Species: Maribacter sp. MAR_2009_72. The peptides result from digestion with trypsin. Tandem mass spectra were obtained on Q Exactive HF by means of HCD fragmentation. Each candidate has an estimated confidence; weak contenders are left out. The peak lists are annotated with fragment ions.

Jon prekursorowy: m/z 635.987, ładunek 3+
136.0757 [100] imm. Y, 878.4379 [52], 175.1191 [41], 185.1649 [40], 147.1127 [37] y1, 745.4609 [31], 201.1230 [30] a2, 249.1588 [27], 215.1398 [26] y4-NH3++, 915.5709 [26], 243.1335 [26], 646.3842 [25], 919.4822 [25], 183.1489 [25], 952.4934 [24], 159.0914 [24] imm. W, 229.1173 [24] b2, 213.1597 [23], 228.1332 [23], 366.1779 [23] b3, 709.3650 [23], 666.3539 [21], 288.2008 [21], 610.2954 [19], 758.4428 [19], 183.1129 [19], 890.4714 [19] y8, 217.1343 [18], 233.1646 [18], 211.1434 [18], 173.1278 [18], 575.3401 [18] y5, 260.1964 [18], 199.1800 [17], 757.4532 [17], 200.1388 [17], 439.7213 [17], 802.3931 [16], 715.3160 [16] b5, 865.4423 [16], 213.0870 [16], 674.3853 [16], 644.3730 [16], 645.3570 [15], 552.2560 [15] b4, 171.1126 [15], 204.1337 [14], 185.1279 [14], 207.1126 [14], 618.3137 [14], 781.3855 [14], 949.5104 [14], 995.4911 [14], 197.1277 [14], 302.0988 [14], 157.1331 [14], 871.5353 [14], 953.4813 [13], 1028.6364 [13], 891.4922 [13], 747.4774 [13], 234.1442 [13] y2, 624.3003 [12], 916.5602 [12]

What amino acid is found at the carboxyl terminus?
Lysine, i.e. K.

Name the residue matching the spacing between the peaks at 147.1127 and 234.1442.
The interval measures 87.0315 and matches serine (S), residue mass 87.0320.

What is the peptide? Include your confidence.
{"DLHWYFGPTDVEVLSK": "99%"}

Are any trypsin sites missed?
Zero.

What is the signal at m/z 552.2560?
The peak at m/z 552.2560 is assigned to b4, which represents the first 4 residues (DLHW), charge 1+.